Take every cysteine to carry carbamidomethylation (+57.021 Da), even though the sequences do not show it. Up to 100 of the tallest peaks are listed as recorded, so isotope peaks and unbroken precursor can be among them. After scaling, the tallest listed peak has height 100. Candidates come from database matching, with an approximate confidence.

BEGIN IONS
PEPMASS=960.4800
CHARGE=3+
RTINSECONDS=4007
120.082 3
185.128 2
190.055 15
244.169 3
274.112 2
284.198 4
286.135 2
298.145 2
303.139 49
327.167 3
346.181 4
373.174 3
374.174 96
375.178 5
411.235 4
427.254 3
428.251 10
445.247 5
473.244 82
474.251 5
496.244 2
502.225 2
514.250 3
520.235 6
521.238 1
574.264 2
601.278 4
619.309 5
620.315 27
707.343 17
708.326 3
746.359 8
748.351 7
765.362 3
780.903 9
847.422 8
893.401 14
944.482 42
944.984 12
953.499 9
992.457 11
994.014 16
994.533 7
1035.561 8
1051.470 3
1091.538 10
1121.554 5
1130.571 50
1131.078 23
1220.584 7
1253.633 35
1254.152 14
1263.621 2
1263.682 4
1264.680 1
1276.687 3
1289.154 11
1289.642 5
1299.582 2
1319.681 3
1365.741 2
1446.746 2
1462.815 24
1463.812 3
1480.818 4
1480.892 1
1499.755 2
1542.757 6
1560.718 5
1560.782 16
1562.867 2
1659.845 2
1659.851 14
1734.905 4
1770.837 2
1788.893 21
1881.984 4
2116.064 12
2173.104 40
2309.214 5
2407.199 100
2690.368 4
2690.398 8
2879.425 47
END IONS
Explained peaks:
mz,ion
244.169,y2 +PK
428.251,y4 +PS
765.362,y6 +RT(ph)
1263.621,y12
1560.782,y15 +PAE
780.903,y15++
1659.845,y16 +V
1788.893,y17 +E
944.482,y18++ +V
994.014,y19++ +V
2116.064,y20 +E
2173.104,y21 +G
1130.571,y22++ +S
2407.199,y23 +F
1253.633,y24++ +V
1289.154,y25++ +A
2690.368,y26 +L
190.055,b1 +(ac)-M(ox)
303.139,b2 +L
374.174,b3 +A
473.244,b4 +V
620.315,b5 +F
707.343,b6 +S
893.401,b8 +GE
992.457,b9 +V
1091.538,b10 +V
1220.584,b11 +E
1319.681,b12 +V
748.351,y6-NH3
953.499,y10-H3PO4
1365.741,y14-H3PO4
1462.815,y15-H3PO4
1542.757,y15-H2O
1121.554,y22-H2O++
2309.214,y23-H3PO4
746.359,b7-H2O
1881.984,b18-H2O
346.181,a3
445.247,a4
2879.425,prec
185.128,LA internal
284.198,LAV internal
373.174,SGEV internal
427.254,VVEV internal
120.082,immonium F
375.178,b3 isotope
474.251,b4 isotope
944.984,y18++ isotope
1131.078,y22++ isotope
1463.812,y15-H3PO4 isotope
Best candidate: (ac)-M(ox)LAVFSGEVVEVPAELVAAGSRT(ph)PSPK 0.85; (ac)-M(ox)LAVFSGEVVEVPAELVAAGS(ph)RTPSPK 0.05; (ac)-M(ox)LAVFSGEVVEVPAELVAAGSRTPS(ph)PK 0.05
The fragments leave the site open.
PTMs: acetylation on the N-terminus, oxidation on M1 and phosphorylation on T23 | Theoretical neutral mass: 2878.4188 Da | Matched intensity: 87% | Cleavages seen: 16 of 26

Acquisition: Experimental condition: organism: Hordeum vulgare; strain: Golden Promise; material: embryo; extract: phosphopeptide enrichment (HAMMOC, titania). Cleaved with trypsin. Instrument of acquisition: TripleTOF 5600.